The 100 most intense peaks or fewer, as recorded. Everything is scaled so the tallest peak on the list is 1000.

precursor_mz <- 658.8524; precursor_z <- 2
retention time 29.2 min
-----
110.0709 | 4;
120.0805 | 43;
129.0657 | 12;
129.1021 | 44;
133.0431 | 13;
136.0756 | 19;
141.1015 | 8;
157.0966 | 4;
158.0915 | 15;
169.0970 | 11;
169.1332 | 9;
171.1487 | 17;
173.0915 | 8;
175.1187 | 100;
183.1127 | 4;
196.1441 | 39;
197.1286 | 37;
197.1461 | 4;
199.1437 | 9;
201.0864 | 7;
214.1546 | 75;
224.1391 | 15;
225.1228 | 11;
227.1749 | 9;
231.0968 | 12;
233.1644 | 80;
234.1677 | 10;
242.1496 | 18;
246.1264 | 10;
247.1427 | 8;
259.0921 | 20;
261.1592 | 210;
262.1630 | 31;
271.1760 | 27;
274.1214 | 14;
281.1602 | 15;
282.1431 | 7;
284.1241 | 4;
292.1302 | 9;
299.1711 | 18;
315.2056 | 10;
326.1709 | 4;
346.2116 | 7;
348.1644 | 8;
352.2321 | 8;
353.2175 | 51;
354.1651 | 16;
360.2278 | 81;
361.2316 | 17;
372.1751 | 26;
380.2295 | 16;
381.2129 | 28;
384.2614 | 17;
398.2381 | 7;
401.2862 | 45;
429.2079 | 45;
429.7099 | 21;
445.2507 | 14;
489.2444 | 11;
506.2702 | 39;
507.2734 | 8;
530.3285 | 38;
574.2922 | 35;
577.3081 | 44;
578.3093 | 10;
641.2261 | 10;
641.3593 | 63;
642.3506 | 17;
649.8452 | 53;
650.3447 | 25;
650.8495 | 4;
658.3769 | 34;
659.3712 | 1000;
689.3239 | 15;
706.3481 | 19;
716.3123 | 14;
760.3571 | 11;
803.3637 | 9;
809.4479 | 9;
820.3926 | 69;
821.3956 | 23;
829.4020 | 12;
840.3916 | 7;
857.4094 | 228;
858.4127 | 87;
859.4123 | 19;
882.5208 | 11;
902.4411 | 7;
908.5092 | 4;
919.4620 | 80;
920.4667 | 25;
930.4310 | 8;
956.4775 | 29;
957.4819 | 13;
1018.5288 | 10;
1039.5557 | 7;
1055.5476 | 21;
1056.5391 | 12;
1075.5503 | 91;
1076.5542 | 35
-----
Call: QIGVVNEAPFSR, probability 99%
Theoretical neutral mass: 1315.6884 Da
Precursor error: +1.4 ppm
Explained intensity: 27%
Source protein: Desmocollin-2 (DSC2, Q02487)
Species: Homo sapiens
Observed mass: 1315.690 Da
Stretches of unproven order: Q1-I2, P9-F10
Annotated peaks:
  175.1187 y1
  506.2702 y4
  577.3081 y5
  706.3481 y6
  820.3926 y7
  919.4620 y8
  1018.5288 y9
  1075.5503 y10
  242.1496 b2
  299.1711 b3
  398.2381 b4
  1055.5476 b10
  158.0915 y1-NH3
  489.2444 y4-NH3
  689.3239 y6-NH3
  803.3637 y7-NH3
  902.4411 y8-NH3
  224.1391 b2-H2O
  225.1228 b2-NH3
  281.1602 b3-H2O
  282.1431 b3-NH3
  380.2295 b4-H2O
  381.2129 b4-NH3
  214.1546 a2
  271.1760 a3
  649.8452 precursor-H2O 2+
  120.0805 imm. F
  507.2734 y4 isotope
  578.3093 y5 isotope
  650.3447 precursor-H2O 2+ isotope
  650.8495 precursor-H2O 2+ 2nd isotope
  821.3956 y7 isotope
  920.4667 y8 isotope
  1076.5542 y10 isotope

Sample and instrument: The biological material was derived from Homo sapiens. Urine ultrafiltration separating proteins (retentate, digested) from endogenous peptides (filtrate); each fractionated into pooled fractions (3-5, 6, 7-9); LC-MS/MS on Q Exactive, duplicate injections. The sample: material: urine; clinical group: healthy; extract: protein fraction (ultrafiltration retentate, digested); fraction: fraction 3-5; method: LC-MS/MS, Q Exactive. Tandem mass spectra were obtained by HCD.